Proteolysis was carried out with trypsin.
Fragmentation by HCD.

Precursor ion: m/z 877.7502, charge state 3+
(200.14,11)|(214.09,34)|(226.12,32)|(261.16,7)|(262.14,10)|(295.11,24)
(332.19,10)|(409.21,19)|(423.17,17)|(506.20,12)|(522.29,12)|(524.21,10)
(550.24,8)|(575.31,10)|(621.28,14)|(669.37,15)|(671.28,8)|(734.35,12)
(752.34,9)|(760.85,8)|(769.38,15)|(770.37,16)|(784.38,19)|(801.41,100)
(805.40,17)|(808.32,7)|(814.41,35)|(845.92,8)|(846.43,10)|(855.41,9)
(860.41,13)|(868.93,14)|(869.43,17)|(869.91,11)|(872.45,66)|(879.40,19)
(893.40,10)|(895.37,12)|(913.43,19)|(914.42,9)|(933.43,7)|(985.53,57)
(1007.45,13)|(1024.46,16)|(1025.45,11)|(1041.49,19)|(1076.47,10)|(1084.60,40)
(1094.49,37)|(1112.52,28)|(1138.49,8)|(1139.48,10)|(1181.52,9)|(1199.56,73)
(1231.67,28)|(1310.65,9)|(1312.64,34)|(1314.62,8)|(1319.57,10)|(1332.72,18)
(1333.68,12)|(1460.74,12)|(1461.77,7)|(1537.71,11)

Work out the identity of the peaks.
ion	m/z
y2	262.14
y3	409.21
y4	522.29
y6	784.38
y7	913.43
y8	1041.49
y9	1112.52
y10	1199.56
y11	1312.64
y13^2+	769.38
y15^2+	869.91
b2	200.14
b9	1007.45
b10	1094.49
y8-17	1024.46
b10-18	1076.47

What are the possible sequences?
1. AKPAC(cam)TTYNSPQLSAQEDFLFDK 0.99

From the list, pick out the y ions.
y2, y3, y4, y6, y7, y8, y9, y10, y11, y13 and y15.

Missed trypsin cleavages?
Count: 0.

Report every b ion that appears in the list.
b2, b9 and b10.

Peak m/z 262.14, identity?
Ion y2 is the peak at m/z 262.14: the last 2 residues (DK), charge 1+.